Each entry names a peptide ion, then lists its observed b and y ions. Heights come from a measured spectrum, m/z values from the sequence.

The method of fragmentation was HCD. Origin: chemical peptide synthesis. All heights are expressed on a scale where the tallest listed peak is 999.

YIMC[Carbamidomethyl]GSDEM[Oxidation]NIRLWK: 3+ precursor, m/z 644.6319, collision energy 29
147.113	70	y1
277.155	320	b2
333.192	60	y2
408.195	10	b3
446.276	30	y3
553.295	20	y8++
602.377	70	y4
654.324	30	y10++
682.835	250	y11++
762.850	380	y12++
828.371	999	y13++
829.504	20	y6
884.913	40	y14++
1105.582	40	y8
1220.609	10	y9
1364.663	30	y11

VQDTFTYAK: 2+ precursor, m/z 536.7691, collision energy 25
147.113	30	y1
218.150	30	y2
228.134	390	b2
343.161	60	b3
381.213	40	y3
444.209	20	b4
482.261	60	y4
487.235	160	y8++
629.329	60	y5
730.377	120	y6
845.404	999	y7
973.463	140	y8

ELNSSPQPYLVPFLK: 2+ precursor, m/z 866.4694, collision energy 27
147.113	40	y1
243.134	110	b2
260.197	60	y2
357.177	130	b3
407.265	30	y3
444.209	60	b4
488.797	20	y8++
504.318	999	y4
531.241	120	b5
601.353	190	y10++
603.386	170	y5
644.869	40	y11++
716.471	40	y6
756.352	40	b7
879.534	20	y7
976.587	490	y8
1104.645	40	y9
1129.552	30	b10
1201.698	909	y10
1228.621	70	b11
1288.730	120	y11
1375.762	80	y12
1489.805	40	y13

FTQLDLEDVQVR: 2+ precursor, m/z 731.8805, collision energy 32
175.119	180	y1
249.123	140	b2
274.187	90	y2
377.182	210	b3
402.246	200	y3
490.266	60	b4
501.314	500	y4
605.293	40	b5
616.341	430	y5
745.384	549	y6
858.468	549	y7
973.495	999	y8
1086.579	639	y9
1214.638	170	y10
1315.685	30	y11

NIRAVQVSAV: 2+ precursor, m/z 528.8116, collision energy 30
118.086	480	y1
189.123	649	y2
228.134	170	b2
276.155	220	y3
341.703	699	b6++
375.224	50	y4
391.238	240	b7++
434.754	330	b8++
455.272	90	b4
470.272	90	b9++
554.341	340	b5
682.399	999	b6
781.468	739	b7
829.489	70	y8
868.500	589	b8
939.537	410	b9

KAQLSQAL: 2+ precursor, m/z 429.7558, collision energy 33
132.102	999	y1
200.139	60	b2
203.139	380	y2
264.661	50	b5++
328.198	240	b3
331.198	10	y3
364.208	30	b7++
418.230	10	y4
441.282	320	b4
528.314	210	b5
656.373	420	b6
727.410	220	b7

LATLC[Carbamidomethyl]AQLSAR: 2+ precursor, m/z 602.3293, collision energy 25
175.119	50	y1
185.128	280	b2
246.156	70	y2
286.176	350	b3
333.188	220	y3
399.260	80	b4
403.203	190	y7++
446.272	160	y4
459.745	130	y8++
510.269	460	y9++
545.787	90	y10++
559.291	40	b5
574.331	210	y5
630.328	20	b6
645.368	450	y6
758.387	30	b7
805.398	999	y7
871.471	30	b8
918.483	270	y8
958.503	10	b9
1019.530	300	y9
1090.567	50	y10

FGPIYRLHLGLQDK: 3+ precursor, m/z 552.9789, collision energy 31
147.113	137	y1
205.097	192	b2
262.140	82	y2
302.150	27	b3
390.198	27	y3
405.727	41	y7++
492.774	110	b8++
503.282	14	y4
540.320	68	y9++
549.316	27	b9++
560.304	287	y5
577.827	27	b10++
621.851	588	y10++
634.369	27	b11++
673.388	192	y6
678.393	397	y11++
726.920	657	y12++
755.430	999	y13++
810.447	41	y7
923.531	14	y8
984.541	27	b8

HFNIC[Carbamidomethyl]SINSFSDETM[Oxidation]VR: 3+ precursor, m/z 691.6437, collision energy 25
175.119	70	y1
274.187	80	y2
285.135	20	b2
326.160	50	y5++
336.650	20	b5++
380.166	60	b6++
399.178	30	b3
421.223	80	y3
427.190	50	y7++
436.708	50	b7++
493.729	20	b8++
500.724	130	y8++
512.262	140	b4
522.270	180	y4
537.245	450	b9++
544.240	50	y9++
601.261	70	y10++
651.313	170	y5
654.296	60	b11++
672.292	170	b5
759.324	330	b6
766.340	380	y6
853.372	999	y7
872.408	380	b7
986.451	190	b8
1000.440	260	y8
1073.483	200	b9
1087.472	190	y9
1201.515	260	y10
1220.552	30	b10